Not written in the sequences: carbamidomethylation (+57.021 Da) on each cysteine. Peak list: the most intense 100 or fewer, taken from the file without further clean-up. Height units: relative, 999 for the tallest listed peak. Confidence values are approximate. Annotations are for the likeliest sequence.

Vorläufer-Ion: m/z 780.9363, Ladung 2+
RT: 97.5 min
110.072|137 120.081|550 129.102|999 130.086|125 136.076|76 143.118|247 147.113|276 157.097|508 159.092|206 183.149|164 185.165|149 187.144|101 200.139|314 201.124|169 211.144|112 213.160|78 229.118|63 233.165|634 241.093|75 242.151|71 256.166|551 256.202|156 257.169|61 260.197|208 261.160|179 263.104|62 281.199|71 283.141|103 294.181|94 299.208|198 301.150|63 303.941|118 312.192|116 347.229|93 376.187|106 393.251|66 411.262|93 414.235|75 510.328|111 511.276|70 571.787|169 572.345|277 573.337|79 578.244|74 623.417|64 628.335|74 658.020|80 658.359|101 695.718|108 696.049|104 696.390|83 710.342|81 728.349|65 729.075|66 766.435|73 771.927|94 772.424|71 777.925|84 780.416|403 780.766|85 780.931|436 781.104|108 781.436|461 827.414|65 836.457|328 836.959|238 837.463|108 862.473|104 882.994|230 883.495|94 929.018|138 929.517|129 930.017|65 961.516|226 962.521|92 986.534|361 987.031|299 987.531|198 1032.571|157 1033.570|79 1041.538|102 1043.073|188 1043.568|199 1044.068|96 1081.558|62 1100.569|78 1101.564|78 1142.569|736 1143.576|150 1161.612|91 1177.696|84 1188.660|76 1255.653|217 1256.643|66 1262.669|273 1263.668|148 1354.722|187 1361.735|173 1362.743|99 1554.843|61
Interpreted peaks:
ion	m/z
y1+	147.113
y2+	260.197
y3+	347.229
y7+	862.473
y9+	1032.571
y10+	1161.612
y11+	1262.669
y12+	1361.735
b2+	200.139
b3+	299.208
y1-H2O+	129.102
y1-NH3+	130.086
b3-H2O+	281.199
prec-H2O++	771.927
prec-H2O++ iso1	772.424
y9+ iso1	1033.570
y11+ iso1	1263.668
y12+ iso1	1362.743
ID: AKVTEAVECLLSLK (confidence 0.99)
Mods: only the fixed ones
Chemical formula: C68H121N17O22S
Calculated monoisotopic mass: 1559.8593 Da
Precursor error: -0.8 ppm
Protein's organism: Mus musculus
Observed mass: 1559.858 Da

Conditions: Material from Mus musculus was analysed. Experimental condition: genotype: wild type; health: healthy. The protease here was trypsin. The instrument was Q Exactive HF-X, and the fragmentation method was HCD.